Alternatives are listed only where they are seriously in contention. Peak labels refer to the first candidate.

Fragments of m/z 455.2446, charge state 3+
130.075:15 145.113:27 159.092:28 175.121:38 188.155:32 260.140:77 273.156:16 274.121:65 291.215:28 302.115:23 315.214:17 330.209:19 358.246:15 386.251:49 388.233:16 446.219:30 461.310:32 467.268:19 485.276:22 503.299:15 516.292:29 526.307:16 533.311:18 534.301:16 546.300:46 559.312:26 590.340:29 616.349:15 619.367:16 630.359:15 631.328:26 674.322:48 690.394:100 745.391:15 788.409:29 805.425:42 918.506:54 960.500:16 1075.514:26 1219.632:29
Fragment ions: 175.121 -> y1 +R, 619.367 -> y4 +GK[iTRAQ4plex]D, 690.394 -> y5 +A, 805.425 -> y6 +D, 918.506 -> y7 +L, 260.140 -> b1 +[iTRAQ4plex]-D, 446.219 -> b2 +W, 674.322 -> b4 +LD, 788.409 -> y6-17, 516.292 -> int DAGK[iTRAQ4plex], 159.092 -> Imm-W
Ranked matches:
#1 [iTRAQ4plex]-DWLDAGK[iTRAQ4plex]DR (prob. 0.99)
Calculated mass: 1362.7135 Da | Mass error: -1.2 ppm | Share of listed intensity explained: 41% | From protein: Phosphoglycerate kinase (pgk, B5ERJ0) | Precursor neutral mass: 1362.712 Da

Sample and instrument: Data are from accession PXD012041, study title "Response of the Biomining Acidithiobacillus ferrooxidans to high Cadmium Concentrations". Source organism: Acidithiobacillus ferrooxidans ATCC 53993. enzyme=trypsin. The instrument was TripleTOF 5600.